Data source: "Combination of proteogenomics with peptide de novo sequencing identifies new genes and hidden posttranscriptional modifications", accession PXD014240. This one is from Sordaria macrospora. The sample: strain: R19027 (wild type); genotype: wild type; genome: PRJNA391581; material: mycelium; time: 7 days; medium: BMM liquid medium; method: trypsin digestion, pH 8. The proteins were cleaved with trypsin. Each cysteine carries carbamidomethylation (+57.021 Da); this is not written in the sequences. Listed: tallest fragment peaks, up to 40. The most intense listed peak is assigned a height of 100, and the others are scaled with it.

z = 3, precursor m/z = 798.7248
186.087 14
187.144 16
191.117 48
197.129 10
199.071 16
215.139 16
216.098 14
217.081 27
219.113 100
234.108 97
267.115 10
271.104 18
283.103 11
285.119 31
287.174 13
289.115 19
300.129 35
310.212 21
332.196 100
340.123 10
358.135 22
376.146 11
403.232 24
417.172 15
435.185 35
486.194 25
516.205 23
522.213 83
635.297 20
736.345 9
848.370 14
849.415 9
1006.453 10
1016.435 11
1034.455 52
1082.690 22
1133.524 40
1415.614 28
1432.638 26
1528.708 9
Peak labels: 186.09 int. GQ, 187.14 int. IT-CO, 191.12 a2, 197.13 int. IT-H2O, 215.14 int. IT, 216.10 y2-H2O, 217.08 y2-NH3, 219.11 b2, 234.11 y2, 289.12 int. SGGS, 300.13 int. NGQ, 332.20 b3, 403.23 b4, 417.17 y5-H2O, 435.19 y5, 522.21 y6, 635.30 y7, 736.35 y8, 848.37 b9, 1006.45 a10, 1016.44 b10-H2O, 1034.46 b10, 1133.52 b11, 1415.61 b14-NH3, 1432.64 b14, 1528.71 b15-NH3
First choice: AFLASEDGGWVNGQIITISGGSSQ
Confidence: very strong
Modified residues: none
Formula: C104H160N28O37
Precursor mass error: +1.1 ppm
Intensity explained: 78%
From protein: Putative tetrahydroxynaphthalene reductase (teh, A7DWM4)
Protein positions: 245-268
Organism: Sordaria macrospora
Observed mass: 2393.153 Da
Peptide ends: one end was not made by the enzyme
Order not shown by the fragments: A1-F2, S5-G9, N12-Q14, G20-S22, S23-Q24